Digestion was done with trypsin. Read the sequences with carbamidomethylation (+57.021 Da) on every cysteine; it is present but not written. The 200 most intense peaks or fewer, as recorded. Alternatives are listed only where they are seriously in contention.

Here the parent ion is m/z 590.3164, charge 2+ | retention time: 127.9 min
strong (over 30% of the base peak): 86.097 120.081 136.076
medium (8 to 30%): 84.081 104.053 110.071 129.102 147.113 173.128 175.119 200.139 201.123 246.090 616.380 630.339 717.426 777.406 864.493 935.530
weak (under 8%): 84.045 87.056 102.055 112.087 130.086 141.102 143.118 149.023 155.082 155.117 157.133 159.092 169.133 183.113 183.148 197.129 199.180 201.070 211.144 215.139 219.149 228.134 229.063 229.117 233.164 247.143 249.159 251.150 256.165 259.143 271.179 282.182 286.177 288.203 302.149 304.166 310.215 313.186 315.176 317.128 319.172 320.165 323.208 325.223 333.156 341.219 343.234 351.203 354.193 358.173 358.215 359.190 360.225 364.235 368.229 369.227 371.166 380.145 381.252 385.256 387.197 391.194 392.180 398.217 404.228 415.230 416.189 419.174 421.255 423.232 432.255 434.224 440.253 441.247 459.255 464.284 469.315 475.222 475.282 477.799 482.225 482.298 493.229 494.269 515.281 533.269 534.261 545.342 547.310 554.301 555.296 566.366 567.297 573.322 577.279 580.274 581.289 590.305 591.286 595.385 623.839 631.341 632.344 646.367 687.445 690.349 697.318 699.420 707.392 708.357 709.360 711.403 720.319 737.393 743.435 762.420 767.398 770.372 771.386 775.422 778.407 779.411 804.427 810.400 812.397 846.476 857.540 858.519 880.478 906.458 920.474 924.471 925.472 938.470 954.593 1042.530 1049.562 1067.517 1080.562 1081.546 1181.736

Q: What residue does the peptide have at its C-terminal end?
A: The residue is arginine (R).

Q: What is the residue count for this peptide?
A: Peptide length = 11 residues.

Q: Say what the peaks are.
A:
86.10 L/I immonium
104.05 M immonium
112.09 R-NH3 immonium
120.08 F immonium
129.10 a2
175.12 y1
246.09 internal GGM
256.17 b3
271.18 y2-NH3
288.20 y2
304.17 internal GVF
368.23 y3-NH3
385.26 y3
573.32 y5
630.34 y6
631.34 y6 iso1
632.34 y6 iso2
777.41 y7
778.41 y7 iso1
779.41 y7 iso2
924.47 y8
925.47 y8 iso1
1080.56 y10

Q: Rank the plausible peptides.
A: VGVFFGGMPIR, good, 90%

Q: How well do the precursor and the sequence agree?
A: Calc. m/z 590.3208, error -7.4 ppm.

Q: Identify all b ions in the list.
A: b3.

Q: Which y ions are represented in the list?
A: y1, y2, y3, y5, y6, y7, y8 and y10.